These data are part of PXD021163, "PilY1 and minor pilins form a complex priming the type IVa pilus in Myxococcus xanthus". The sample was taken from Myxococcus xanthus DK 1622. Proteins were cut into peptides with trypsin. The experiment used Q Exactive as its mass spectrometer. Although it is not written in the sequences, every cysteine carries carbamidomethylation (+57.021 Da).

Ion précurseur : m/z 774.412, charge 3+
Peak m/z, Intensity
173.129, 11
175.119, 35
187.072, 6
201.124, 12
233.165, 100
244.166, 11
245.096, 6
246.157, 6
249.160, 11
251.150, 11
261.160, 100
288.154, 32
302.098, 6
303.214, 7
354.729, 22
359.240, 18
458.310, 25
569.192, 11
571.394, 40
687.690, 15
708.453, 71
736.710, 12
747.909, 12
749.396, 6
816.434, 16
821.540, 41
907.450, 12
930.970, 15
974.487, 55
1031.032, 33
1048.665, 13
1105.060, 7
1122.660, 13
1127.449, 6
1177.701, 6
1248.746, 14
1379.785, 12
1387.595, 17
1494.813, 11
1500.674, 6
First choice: IFISGGDHDMAENIIHLVLAR [0.99]
Chemical formula: C103H165N29O30S
Calculated monoisotopic mass: 2320.1998 Da
Matched intensity: 85%
Species: Myxococcus xanthus
Measured neutral mass: 2320.214 Da
Order not fixed by the main ion series: G5-D7
Explained peaks: {"int IS-CO": 173.129, "y(1)": 175.119, "int IS": 201.124, "a(2)": 233.165, "y(2)": 246.157, "int IH": 251.150, "b(2)": 261.160, "y(6)++": 354.729, "y(3)": 359.240, "y(4)": 458.310, "y(5)": 571.394, "y(19)+++": 687.690, "y(6)": 708.453, "y(20)+++": 736.710, "y(13)++": 747.909, "y(14)++": 816.434, "y(7)": 821.540, "y(17)++": 930.970, "y(18)++": 974.487, "y(19)++": 1031.032, "y(9)": 1048.665, "y(10)": 1177.701, "y(11)": 1248.746, "y(12)": 1379.785, "b(13)": 1387.595, "y(13)": 1494.813, "b(14)": 1500.674}